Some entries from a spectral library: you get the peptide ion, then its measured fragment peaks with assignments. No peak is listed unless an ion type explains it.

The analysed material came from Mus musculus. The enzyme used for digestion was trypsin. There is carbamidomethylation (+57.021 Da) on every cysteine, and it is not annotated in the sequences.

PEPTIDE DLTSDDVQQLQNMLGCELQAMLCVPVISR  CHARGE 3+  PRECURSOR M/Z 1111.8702
175.12|0.11 <y1>
197.13|0.06 <int. VP>
201.12|0.07 <a2>
218.06|0.08 <int. GC>
229.12|0.08 <b2>
242.15|0.06 <int. QL>
257.12|0.04 <int. QQ>
262.15|0.22 <y2>
290.08|0.06 <int. CE>
330.17|0.07 <b3>
347.10|0.11 <int. GCE>
375.23|0.12 <y3>
419.14|0.07 <int. TSDD>
460.19|0.08 <int. LGCE>
571.36|1.00 <y5>
629.24|0.05 <b6-18>
647.25|0.09 <b6>
670.42|0.25 <y6>
728.31|0.10 <b7-18>
746.32|0.14 <b7>
830.45|0.66 <y7>
874.38|0.06 <b8>
943.54|0.45 <y8>
1002.44|0.10 <b9>
1074.58|0.43 <y9>
1115.52|0.11 <b10>
1145.62|0.39 <y10>
1243.58|0.04 <b11>
1256.64|0.05 <y11-17>
1273.68|0.21 <y11>
1386.76|0.06 <y12>
1387.75|0.07 <y12 M+1>
1488.67|0.05 <b13>
Certainty: high